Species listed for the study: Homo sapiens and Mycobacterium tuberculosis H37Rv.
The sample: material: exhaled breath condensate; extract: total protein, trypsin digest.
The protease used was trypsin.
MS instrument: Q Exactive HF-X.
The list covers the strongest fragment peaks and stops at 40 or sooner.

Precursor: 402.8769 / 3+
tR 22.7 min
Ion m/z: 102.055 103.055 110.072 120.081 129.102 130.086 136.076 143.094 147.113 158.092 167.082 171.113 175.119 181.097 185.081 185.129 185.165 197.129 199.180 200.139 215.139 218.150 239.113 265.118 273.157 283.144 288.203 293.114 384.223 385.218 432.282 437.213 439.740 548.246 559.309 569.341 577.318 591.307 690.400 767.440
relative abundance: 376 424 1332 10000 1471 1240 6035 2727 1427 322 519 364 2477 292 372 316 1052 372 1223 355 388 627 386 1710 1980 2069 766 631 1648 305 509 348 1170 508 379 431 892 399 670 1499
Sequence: FYEPTHTLAK
Estimated confidence: confident, 99%
Modifications: none
Elemental formula: C57H83N13O16
Calculated monoisotopic mass: 1205.6081 Da
Intensity explained: 69%
Source protein: Helicase ATP-binding domain-containing protein (Rv2024c, O53470)
Position in protein: 81-90
Species: Mycobacterium tuberculosis
Stretches of unproven order: F1-E3, P4-T5, T7-L8
Assigned peaks:
m/z 120.081: imm. F
m/z 136.076: imm. Y
m/z 283.144: a2
m/z 265.118: int. YE-28
m/z 384.223: y7^2
m/z 767.440: y7
m/z 129.102: y1-18
m/z 147.113: y1
m/z 110.072: imm. H
m/z 130.086: y1-17
m/z 439.740: y8-18^2
m/z 293.114: int. YE
m/z 218.150: y2
m/z 432.282: y4
m/z 569.341: y5
m/z 215.139: int. TL
m/z 239.113: int. TH
m/z 102.055: imm. E
m/z 197.129: int. TL-18
m/z 200.139: y2-18
m/z 437.213: int. PTHT
m/z 185.129: int. LA